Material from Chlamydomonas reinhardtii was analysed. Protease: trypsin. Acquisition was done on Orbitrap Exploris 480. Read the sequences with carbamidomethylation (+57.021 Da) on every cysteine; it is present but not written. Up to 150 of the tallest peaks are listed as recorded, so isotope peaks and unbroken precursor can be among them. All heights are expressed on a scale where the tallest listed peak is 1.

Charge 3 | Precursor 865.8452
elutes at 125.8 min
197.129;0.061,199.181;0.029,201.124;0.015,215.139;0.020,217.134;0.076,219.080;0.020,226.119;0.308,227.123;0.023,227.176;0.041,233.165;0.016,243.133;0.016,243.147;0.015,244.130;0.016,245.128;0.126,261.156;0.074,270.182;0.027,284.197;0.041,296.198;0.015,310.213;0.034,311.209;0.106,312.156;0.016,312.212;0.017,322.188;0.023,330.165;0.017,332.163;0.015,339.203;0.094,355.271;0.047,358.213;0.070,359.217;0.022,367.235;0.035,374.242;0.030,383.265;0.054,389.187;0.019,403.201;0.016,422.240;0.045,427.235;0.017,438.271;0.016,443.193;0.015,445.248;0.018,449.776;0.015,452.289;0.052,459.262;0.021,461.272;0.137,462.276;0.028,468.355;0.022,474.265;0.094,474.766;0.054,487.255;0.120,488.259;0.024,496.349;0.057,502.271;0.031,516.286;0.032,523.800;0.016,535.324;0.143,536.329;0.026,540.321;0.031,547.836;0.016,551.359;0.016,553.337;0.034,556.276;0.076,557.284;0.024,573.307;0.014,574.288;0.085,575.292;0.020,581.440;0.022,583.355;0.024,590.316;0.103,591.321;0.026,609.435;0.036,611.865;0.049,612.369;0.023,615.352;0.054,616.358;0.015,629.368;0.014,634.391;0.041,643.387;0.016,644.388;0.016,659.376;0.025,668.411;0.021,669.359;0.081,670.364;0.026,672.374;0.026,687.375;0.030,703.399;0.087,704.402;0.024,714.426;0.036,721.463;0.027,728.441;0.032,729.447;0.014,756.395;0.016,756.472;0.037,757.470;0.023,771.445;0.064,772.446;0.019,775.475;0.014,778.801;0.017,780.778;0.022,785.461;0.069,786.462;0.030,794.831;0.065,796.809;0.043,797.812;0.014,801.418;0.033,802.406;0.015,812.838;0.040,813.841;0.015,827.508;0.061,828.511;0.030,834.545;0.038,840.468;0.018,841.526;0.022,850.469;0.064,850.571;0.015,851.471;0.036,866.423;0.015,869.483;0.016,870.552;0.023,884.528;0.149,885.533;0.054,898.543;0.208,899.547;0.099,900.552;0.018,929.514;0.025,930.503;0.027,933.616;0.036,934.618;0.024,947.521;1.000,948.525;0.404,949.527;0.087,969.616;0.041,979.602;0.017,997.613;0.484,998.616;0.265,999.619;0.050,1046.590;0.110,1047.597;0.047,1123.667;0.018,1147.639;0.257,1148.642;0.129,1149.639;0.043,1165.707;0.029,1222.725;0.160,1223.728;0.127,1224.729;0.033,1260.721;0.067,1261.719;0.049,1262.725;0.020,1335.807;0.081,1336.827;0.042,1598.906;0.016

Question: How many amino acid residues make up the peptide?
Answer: Residues: 25.

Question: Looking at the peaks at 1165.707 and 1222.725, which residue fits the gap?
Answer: The step is 57.018; glycine (G) has residue mass 57.021 and matches it.

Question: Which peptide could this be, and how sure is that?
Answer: LLGVLLM[Oxidation]AAVPAGLITVPFIESINK
Estimated probability: 99%

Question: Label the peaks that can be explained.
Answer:
internal VP: 197.129
a_2: 199.181
internal TV: 201.124
internal IT: 215.139
internal PF-CO: 217.134
internal M[Oxidation]A: 219.080
internal PAG: 226.119
internal PAG 13C: 227.123
b_2: 227.176
internal IE: 243.133
y_2-H2O: 243.147
y_2-NH3: 244.130
internal PF: 245.128
y_2: 261.156
internal LGV: 270.182
b_3: 284.197
internal IES-H2O: 312.156
internal IES: 330.165
internal LM[Oxidation]A: 332.163
internal AAVP: 339.203
a_4: 355.271
internal PFI: 358.213
internal PFI 13C: 359.217
y_3: 374.242
b_4: 383.265
internal M[Oxidation]AAV: 389.187
internal LM[Oxidation]AA: 403.201
internal LLM[Oxidation]A: 445.248
internal PAGLI: 452.289
y_4: 461.272
y_4 13C: 462.276
a_5: 468.355
y_8 2+: 474.265
y_8 2+ 13C: 474.766
internal PFIE: 487.255
internal PFIE 13C: 488.259
b_5: 496.349
y_9 2+: 523.800
internal PAGLIT: 553.337
internal PFIES: 574.288
internal PFIES 13C: 575.292
a_6: 581.440
y_5: 590.316
y_5 13C: 591.321
b_6: 609.435
internal PFIESI: 687.375
y_6: 703.399
y_6 13C: 704.402
b_7: 756.472
b_7 13C: 757.470
y_22 3+: 771.445
b_8: 827.508
b_8 13C: 828.511
b_9-CH4SO: 834.545
y_7: 850.469
y_7 13C: 851.471
a_9: 870.552
b_9: 898.543
b_9 13C: 899.547
b_9 13C2: 900.552
y_8-H2O: 929.514
y_8-NH3: 930.503
b_10-CH4SO: 933.616
b_10-CH4SO 13C: 934.618
y_8: 947.521
y_8 13C: 948.525
y_8 13C2: 949.527
a_10: 969.616
b_10-H2O: 979.602
b_10: 997.613
b_10 13C: 998.616
b_10 13C2: 999.619
y_9: 1046.590
y_9 13C: 1047.597
y_10: 1147.639
y_10 13C: 1148.642
y_10 13C2: 1149.639
b_12: 1165.707
b_13: 1222.725
b_13 13C: 1223.728
b_13 13C2: 1224.729
y_11: 1260.721
y_11 13C: 1261.719
y_11 13C2: 1262.725
b_14: 1335.807
y_15: 1598.906